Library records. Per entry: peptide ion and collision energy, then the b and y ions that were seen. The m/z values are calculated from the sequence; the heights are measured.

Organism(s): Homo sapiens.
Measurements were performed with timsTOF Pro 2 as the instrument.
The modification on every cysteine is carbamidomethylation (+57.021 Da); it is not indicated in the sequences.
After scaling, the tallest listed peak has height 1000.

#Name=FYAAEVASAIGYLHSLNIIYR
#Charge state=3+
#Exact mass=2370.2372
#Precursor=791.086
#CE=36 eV
311.139[266] <b(2)>
382.176[519] <b(3)>
453.213[344] <b(4)>
508.288[272] <y(8)++>
564.350[219] <y(4)>
582.256[250] <b(5)>
646.362[384] <y(10)++>
674.872[609] <y(11)++>
678.393[194] <y(5)>
681.324[600] <b(6)>
731.414[272] <y(12)++>
752.361[100] <b(7)>
766.933[319] <y(13)++>
791.477[331] <y(6)>
810.449[300] <y(14)++>
839.393[184] <b(8)>
845.967[841] <y(15)++>
878.509[397] <y(7)>
895.502[303] <y(16)++>
910.430[269] <b(9)>
960.023[425] <y(17)++>
960.996[284] <b(18)++>
995.541[1000] <y(18)++>
1015.568[188] <y(8)>
1017.538[213] <b(19)++>
1031.060[616] <y(19)++>
1112.592[322] <y(20)++>
1128.652[213] <y(9)>
1291.716[134] <y(10)>
1348.737[100] <y(11)>
1461.821[100] <y(12)>

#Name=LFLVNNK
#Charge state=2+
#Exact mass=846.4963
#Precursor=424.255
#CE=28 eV
261.156[1000] <y(2)>
375.199[399] <y(3)>
474.267[663] <y(4)>
587.351[736] <y(5)>
587.355[270] <b(5)>
734.420[607] <y(6)>

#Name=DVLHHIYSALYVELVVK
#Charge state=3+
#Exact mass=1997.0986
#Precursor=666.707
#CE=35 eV
328.187[205] <b(3)>
345.250[400] <y(3)>
358.198[301] <b(6)++>
425.258[260] <y(7)++>
439.730[294] <b(7)++>
458.334[365] <y(4)>
465.246[121] <b(4)>
483.246[553] <b(8)++>
518.764[265] <b(9)++>
575.306[244] <b(10)++>
587.376[452] <y(5)>
602.305[279] <b(5)>
656.838[251] <b(11)++>
686.445[395] <y(6)>
706.372[21] <b(12)++>
715.389[242] <b(6)>
770.893[249] <b(13)++>
827.435[21] <b(14)++>
835.967[260] <y(14)++>
849.508[1000] <y(7)>
878.452[212] <b(7)>
962.592[187] <y(8)>
965.484[176] <b(8)>
1033.629[315] <y(9)>
1036.521[279] <b(9)>
1120.661[265] <y(10)>
1149.605[105] <b(10)>
1283.725[128] <y(11)>
1312.668[98] <b(11)>

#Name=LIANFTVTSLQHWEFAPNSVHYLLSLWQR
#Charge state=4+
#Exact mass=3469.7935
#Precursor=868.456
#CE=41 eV
412.255[317] <b(4)>
489.257[89] <y(3)>
559.324[659] <b(5)>
602.341[382] <y(4)>
608.335[1000] <y(9)++>
689.373[398] <y(5)>
701.385[659] <y(11)++>
759.440[488] <b(7)>
806.933[935] <y(13)++>
915.541[984] <y(7)>
978.504[236] <b(17)++>
980.507[171] <y(16)++>
1073.547[179] <y(17)++>
1142.077[325] <y(18)++>
1278.637[699] <b(22)++>
1306.164[545] <y(21)++>

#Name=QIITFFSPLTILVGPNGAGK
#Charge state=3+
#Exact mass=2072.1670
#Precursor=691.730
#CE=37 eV
242.150[441] <b(2)>
272.148[625] <y(6)++>
446.236[412] <y(5)>
543.289[313] <y(6)>
600.310[483] <y(7)>
618.869[365] <y(13)++>
699.378[1000] <y(8)>
750.419[360] <b(6)>
809.454[175] <y(16)++>
812.462[137] <y(9)>
837.451[261] <b(7)>
925.547[280] <y(10)>
934.503[351] <b(8)>
1026.594[123] <y(11)>
1047.587[223] <b(9)>
1470.832[171] <y(15)>

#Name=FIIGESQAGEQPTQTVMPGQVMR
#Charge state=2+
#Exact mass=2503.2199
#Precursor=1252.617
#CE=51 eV
687.361[972] <y(6)>
775.398[127] <b(7)>
818.401[676] <y(7)>
846.436[887] <b(8)>
903.457[803] <b(9)>
1018.517[493] <y(9)>
1032.500[1000] <b(10)>
1146.576[408] <y(10)>
1160.558[704] <b(11)>
1344.676[972] <y(12)>
1686.833[690] <b(16)>

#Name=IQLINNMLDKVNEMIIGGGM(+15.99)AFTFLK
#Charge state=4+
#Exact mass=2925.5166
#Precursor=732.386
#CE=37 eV
355.234[667] <b(3)>
468.318[538] <b(4)>
494.252[614] <y(9)++>
508.313[444] <y(4)>
655.381[333] <y(5)>
726.419[175] <y(6)>
763.406[357] <b(13)++>
827.444[351] <b(7)>
930.475[579] <y(8)>
987.497[1000] <y(9)>
1044.518[357] <y(10)>
1055.555[275] <b(9)>
1282.719[298] <b(11)>

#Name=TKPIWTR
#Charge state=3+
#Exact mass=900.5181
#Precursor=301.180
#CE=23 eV
276.167[169] <y(2)>
327.203[150] <b(3)>
462.246[668] <y(3)>
575.330[305] <y(4)>
672.383[1000] <y(5)>

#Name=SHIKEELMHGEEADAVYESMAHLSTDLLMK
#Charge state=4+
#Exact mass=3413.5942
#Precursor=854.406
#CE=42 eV
338.182[355] <b(3)>
529.289[655] <y(9)++>
553.277[1000] <b(9)++>
720.396[580] <y(6)>
724.362[250] <b(6)>
746.348[260] <b(13)++>
807.428[700] <y(7)>
819.897[415] <y(14)++>
837.446[260] <b(7)>
839.380[625] <b(15)++>
869.431[170] <y(15)++>
888.915[330] <b(16)++>
920.512[390] <y(8)>
968.487[475] <b(8)>
970.446[310] <b(17)++>
1034.968[290] <b(18)++>
1057.571[430] <y(9)>
1062.503[250] <y(19)++>
1128.608[415] <y(10)>
1155.535[260] <y(21)++>
1179.522[355] <b(21)++>
1224.064[565] <y(22)++>

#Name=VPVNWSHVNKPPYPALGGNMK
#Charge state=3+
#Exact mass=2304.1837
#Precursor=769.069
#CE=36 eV
296.197[235] <b(3)>
394.210[171] <y(8)++>
410.240[103] <b(4)>
410.709[169] <b(7)++>
475.742[118] <y(9)++>
506.239[94] <y(5)>
524.268[210] <y(10)++>
572.795[1000] <y(11)++>
581.312[339] <b(10)++>
596.319[89] <b(5)>
619.323[126] <y(6)>
629.838[275] <b(11)++>
636.842[76] <y(12)++>
678.365[142] <b(12)++>
683.351[88] <b(6)>
690.360[98] <y(7)>
693.864[205] <y(13)++>
743.398[230] <y(14)++>
759.896[129] <b(13)++>
787.413[787] <y(8)>
808.423[61] <b(14)++>
811.927[152] <y(15)++>
820.410[79] <b(7)>
855.443[286] <y(16)++>
919.478[334] <b(8)>
948.483[242] <y(17)++>
950.476[99] <y(9)>
1005.504[195] <y(18)++>
1014.526[162] <b(19)++>
1033.521[229] <b(9)>
1047.529[381] <y(10)>
1055.039[129] <y(19)++>
1080.046[142] <b(20)++>
1103.565[161] <y(20)++>
1144.582[164] <y(11)>
1161.616[99] <b(10)>
1272.677[139] <y(12)>
1386.720[35] <y(13)>

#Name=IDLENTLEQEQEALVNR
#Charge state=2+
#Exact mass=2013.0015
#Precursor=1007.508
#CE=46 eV
289.162[743] <y(2)>
388.230[620] <y(3)>
471.245[478] <b(4)>
501.314[637] <y(4)>
572.352[956] <y(5)>
585.288[734] <b(5)>
686.336[850] <b(6)>
701.394[637] <y(6)>
799.420[602] <b(7)>
829.453[690] <y(7)>
928.462[850] <b(8)>
958.495[442] <y(8)>
1056.521[89] <b(9)>
1086.554[796] <y(9)>
1185.563[80] <b(10)>
1215.596[363] <y(10)>
1313.622[363] <b(11)>
1328.680[1000] <y(11)>
1429.728[372] <y(12)>

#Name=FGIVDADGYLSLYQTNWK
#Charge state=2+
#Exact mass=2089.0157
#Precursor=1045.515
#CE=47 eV
318.181[920] <b(3)>
532.277[220] <b(5)>
548.283[520] <y(4)>
603.314[700] <b(6)>
676.341[490] <y(5)>
718.341[580] <b(7)>
775.362[670] <b(8)>
839.405[410] <y(6)>
938.425[440] <b(9)>
952.489[740] <y(7)>
1039.521[1000] <y(8)>
1051.510[810] <b(10)>

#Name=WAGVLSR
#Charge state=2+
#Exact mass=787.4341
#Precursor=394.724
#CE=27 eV
262.151[262] <y(2)>
315.145[203] <b(3)>
375.235[405] <y(3)>
414.214[218] <b(4)>
474.303[318] <y(4)>
531.325[1000] <y(5)>
602.362[589] <y(6)>